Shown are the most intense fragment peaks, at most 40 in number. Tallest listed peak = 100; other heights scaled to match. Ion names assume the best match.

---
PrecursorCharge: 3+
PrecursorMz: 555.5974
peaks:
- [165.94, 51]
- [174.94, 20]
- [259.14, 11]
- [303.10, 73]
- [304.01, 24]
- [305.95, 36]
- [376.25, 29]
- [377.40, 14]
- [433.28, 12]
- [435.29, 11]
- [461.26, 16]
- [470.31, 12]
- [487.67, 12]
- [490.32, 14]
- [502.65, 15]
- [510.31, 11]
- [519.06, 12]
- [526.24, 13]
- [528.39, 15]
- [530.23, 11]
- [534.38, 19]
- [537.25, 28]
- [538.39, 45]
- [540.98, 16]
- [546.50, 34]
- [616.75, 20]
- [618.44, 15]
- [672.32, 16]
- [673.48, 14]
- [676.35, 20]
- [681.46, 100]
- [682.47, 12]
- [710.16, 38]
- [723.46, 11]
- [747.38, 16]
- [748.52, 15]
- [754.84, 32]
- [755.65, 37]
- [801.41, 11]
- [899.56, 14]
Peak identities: [(174.94, "y1 +R"), (303.10, "y2 +K"), (676.35, "y5 +DEE"), (487.67, "y8^2 +GLK"), (616.75, "y10^2 +EE"), (681.46, "y11^2 +E"), (754.84, "y12^2 +M(ox)")]
Candidate: (cam)-VM(ox)EEEGLKDEEKR (90%)
Mods: carbamidomethylation on the N-terminus and oxidation on M2
Elemental formula: C67H113N19O28S
Theoretical neutral mass: 1663.7723 Da
Precursor error: -1.2 ppm
Share of listed intensity explained: 30%
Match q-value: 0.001
Protein: Serine/threonine-protein kinase 38 (Stk38, Q91VJ4)
Residues: 51-63
Precursor neutral mass: 1663.770 Da
Order taken from the database: G6-K8, D9-E11

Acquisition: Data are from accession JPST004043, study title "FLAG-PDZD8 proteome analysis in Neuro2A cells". Material from Mus musculus was analysed. Recorded for this sample: strain: Neuro2A; material: anti-FLAG immunoprecipitate from whole cell extract; extract: anti-FLAG affinity purification, SDS-PAGE. Protease for the digest: trypsin. The data come from LTQ Orbitrap. Low-resolution MS/MS; allow 0.5 m/z on fragment masses.